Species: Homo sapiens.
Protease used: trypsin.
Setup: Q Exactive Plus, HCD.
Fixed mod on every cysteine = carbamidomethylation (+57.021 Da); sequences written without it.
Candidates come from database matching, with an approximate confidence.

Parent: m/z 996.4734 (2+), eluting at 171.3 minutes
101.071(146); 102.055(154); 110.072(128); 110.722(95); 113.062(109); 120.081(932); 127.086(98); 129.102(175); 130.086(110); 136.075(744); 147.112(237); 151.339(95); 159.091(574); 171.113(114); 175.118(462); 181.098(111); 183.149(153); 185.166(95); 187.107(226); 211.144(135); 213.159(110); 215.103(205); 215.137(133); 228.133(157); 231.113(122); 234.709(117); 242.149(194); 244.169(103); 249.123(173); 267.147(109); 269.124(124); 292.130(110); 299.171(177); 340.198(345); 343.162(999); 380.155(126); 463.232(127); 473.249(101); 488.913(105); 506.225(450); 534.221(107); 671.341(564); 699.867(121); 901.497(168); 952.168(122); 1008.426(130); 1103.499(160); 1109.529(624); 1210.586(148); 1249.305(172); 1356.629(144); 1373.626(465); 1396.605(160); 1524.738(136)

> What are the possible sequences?
DVQYIYTPFDSSLCGVK (firm)

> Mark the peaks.
m/z 101.071: imm(Q)
m/z 120.081: imm(F)
m/z 129.102: y1-H2O
m/z 130.086: y1-NH3
m/z 136.075: imm(Y)
m/z 147.112: y1
m/z 187.107: a2
m/z 215.103: b2
m/z 228.133: int. VQ
m/z 292.130: int. QY
m/z 343.162: b3
m/z 463.232: y4
m/z 506.225: b4
m/z 534.221: int. PFDSS
m/z 1109.529: y10
m/z 1210.586: y11
m/z 1356.629: y12-NH3
m/z 1373.626: y12

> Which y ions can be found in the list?
y1, y4, y10, y11 and y12.

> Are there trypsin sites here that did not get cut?
None.

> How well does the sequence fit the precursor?
Calc. m/z 996.4746, error -1.2 ppm.

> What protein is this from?
Metalloproteinase inhibitor 4 (TIMP4, Q99727), residues 89 to 105.